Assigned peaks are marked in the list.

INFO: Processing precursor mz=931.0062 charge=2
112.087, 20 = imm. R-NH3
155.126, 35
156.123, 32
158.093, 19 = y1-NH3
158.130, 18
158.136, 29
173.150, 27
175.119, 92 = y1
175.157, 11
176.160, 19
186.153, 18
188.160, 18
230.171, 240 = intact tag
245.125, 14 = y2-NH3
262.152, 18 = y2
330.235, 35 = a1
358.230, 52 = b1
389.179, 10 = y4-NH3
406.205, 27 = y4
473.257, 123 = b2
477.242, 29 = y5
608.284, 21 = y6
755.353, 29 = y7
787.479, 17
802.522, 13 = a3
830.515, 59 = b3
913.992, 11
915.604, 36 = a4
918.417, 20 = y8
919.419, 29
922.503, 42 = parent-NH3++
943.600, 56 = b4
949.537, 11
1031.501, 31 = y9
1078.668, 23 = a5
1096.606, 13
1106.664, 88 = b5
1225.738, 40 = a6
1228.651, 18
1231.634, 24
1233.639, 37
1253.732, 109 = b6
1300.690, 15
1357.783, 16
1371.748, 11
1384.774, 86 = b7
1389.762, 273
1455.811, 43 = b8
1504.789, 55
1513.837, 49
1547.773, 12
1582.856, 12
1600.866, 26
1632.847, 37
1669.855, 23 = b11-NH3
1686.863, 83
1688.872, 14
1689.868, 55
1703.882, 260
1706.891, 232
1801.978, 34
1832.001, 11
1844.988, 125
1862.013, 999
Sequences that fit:
#1 (tmt)-QDK(tmt)IYFMAGSSR: 99%
Modified residues: a TMT 6/10/11-plex tag on the N-terminus and a TMT 6/10/11-plex tag on K3
Theoretical neutral mass: 1859.9969 Da
Intensity explained: 34%
Backbone bonds with an ion: 10 of 11
Protein match: Endoplasmin (HSP90B1, P14625)
Residues: 535-546
Measured neutral mass: 1859.998 Da
Stretches of unproven order: G9-S10

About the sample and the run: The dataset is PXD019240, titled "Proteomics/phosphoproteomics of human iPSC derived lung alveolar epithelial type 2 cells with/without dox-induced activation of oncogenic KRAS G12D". The sample originates from Homo sapiens. Experimental condition: strain: iPSC line with NKX2-1 GFP and SFTPC tdTomato reporters; material: iPSC-derived alveolar epithelial type 2 cells; genotype: doxycycline-inducible KRAS G12D in AAVS1; extract: whole proteome; tmt mix: doxycycline vs vehicle. The proteins underwent trypsin digestion. The data come from Q Exactive HF-X. Multiply charged fragments may be listed at their singly charged m/z, since the data were charge-deconvoluted.